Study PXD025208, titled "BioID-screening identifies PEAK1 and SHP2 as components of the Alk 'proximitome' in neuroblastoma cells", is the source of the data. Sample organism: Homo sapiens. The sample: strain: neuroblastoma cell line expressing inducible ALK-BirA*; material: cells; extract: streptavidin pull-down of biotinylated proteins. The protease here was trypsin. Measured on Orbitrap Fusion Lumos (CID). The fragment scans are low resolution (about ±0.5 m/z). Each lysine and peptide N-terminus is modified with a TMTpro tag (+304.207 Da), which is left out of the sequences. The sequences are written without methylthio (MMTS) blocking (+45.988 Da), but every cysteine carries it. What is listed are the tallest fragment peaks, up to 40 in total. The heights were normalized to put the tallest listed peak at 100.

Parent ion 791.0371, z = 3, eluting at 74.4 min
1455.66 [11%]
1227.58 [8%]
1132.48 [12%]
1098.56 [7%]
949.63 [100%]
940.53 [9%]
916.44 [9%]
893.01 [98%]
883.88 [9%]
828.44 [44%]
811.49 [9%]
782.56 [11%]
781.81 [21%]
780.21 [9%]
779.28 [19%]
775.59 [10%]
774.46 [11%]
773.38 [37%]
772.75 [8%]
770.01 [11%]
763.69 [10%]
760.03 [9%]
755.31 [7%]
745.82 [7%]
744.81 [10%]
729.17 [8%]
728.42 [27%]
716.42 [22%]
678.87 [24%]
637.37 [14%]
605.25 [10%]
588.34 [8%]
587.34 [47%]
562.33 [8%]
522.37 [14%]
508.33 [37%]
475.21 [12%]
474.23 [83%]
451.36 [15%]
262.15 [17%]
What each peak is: y2 +SR (262.15), y4 +PD (474.23), y5 +L (587.34), y8 +EAE (916.44), y9^2 +V (508.33), y11^2 +EE (637.37), b4 (811.49), b7 +EGT (1098.56), b8 +E (1227.58), b10 +EV (1455.66), b10^2 (728.42), b12^2 +EA (828.44), b13^2 +E (893.01), b14^2 +L (949.63), b13-H2O^2 (883.88), b9^2 or y12-H2O^2 (678.87), y6 or y13^2 (716.42), b5 or b14-H2O^2 (940.53), y4 isotope (475.21), y5 isotope (588.34)
Candidate: DM(ox)LMEGTEEVEAELPDSR
Assignment confidence: weak
Other possibilities: DMLM(ox)EGTEEVEAELPDSR [very weak]
From protein: Thyroid receptor-interacting protein 11 (TRIP11, Q15643)
Species: Homo sapiens
Observed mass: 2370.089 Da